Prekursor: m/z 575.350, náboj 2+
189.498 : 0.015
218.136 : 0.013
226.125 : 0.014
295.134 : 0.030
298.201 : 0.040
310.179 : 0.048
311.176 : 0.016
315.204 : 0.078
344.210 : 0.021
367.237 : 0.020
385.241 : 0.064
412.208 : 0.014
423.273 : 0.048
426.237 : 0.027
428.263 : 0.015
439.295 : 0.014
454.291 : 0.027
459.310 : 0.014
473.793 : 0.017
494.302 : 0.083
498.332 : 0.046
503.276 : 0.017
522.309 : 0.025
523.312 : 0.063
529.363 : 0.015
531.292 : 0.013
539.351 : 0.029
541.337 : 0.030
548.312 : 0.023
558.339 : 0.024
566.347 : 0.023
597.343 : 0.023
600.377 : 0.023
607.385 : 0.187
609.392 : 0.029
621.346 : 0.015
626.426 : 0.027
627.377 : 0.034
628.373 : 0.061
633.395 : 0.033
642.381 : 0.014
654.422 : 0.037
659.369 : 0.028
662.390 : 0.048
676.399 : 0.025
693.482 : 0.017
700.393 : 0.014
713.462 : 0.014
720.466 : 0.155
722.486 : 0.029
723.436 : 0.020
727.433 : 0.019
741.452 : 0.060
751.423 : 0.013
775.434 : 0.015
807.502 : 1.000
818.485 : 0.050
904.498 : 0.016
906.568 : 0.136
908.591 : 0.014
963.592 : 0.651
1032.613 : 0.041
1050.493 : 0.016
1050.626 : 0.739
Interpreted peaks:
| m/z | ion |
|---|---|
| 310.179 | y_2 +YK |
| 494.302 | y_4 +AL |
| 607.385 | y_5 +L |
| 720.466 | y_6 +L |
| 807.502 | y_7 +S |
| 906.568 | y_8 +V |
| 963.592 | y_9 +G |
| 1050.626 | y_10 +S |
| 727.433 | b_8 |
| 473.793 | y_9-NH3++ |
| 1032.613 | y_10-H2O |
| 566.347 | precursor-H2O++ |
Hits:
1. VSGVSLLALYK (very strong, 99%)
Elemental formula: C54H92N12O15 | Share of listed intensity explained: 68% | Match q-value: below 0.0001 | Precursor neutral mass: 1148.685 Da

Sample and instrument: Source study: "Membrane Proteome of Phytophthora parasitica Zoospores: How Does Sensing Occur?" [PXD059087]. The sample was obtained from Phytophthora nicotianae. Conditions of this sample: material: zoospore flagella membrane fraction; time: zoospore stage; medium: V8 liquid medium, then 2% water agar for 7 days, zoospores released in water; extract: membrane-enriched (Mem-PER), SDS-PAGE gel band in-gel tryptic digest. Protease used: trypsin. Acquisition was done on timsTOF Pro.